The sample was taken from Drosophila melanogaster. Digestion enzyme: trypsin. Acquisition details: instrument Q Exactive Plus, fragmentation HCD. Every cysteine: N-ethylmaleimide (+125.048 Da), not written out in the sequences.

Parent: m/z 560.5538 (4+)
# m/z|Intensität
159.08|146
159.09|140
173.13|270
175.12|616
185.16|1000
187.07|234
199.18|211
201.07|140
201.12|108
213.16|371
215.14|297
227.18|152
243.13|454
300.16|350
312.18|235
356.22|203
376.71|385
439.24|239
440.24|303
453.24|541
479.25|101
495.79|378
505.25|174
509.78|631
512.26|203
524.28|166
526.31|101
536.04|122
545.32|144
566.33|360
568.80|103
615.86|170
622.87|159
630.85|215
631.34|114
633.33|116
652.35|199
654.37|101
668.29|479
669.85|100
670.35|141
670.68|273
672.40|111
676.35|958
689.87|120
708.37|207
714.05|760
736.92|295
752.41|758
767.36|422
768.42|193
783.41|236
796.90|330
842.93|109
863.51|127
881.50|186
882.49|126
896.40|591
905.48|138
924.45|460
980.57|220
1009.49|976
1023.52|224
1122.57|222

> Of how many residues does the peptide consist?
17 residues in total.

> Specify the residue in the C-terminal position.
Arginine (R).

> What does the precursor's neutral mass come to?
2238.186 Da, found by subtracting 1.00728 from the m/z and multiplying the difference by 4.

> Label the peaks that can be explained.
159.09 = immonium W; 175.12 = y1; 185.16 = a2; 199.18 = internal LL-CO; 213.16 = b2; 215.14 = internal LT; 227.18 = internal LL; 243.13 = internal LE; 312.18 = y2; 356.22 = internal LLE; 440.24 = y3; 505.25 = y7++; 615.86 = b10++; 668.29 = y4; 672.40 = b11++; 676.35 = y15+++; 714.05 = y16+++; 736.92 = b12++; 767.36 = y5; 842.93 = y13++; 896.40 = y6; 980.57 = b8; 1009.49 = y7; 1122.57 = y8

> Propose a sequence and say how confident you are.
VLWRPLTNHLLEVCQHR
Match probability: 99%
Probable co-eluting peptide: DAILEIVGDPETLHR (3+), giving 187.07 = b2; 300.16 = b3; 526.31 = y4; 752.41 = y6; 924.45 = y8; 1023.52 = y9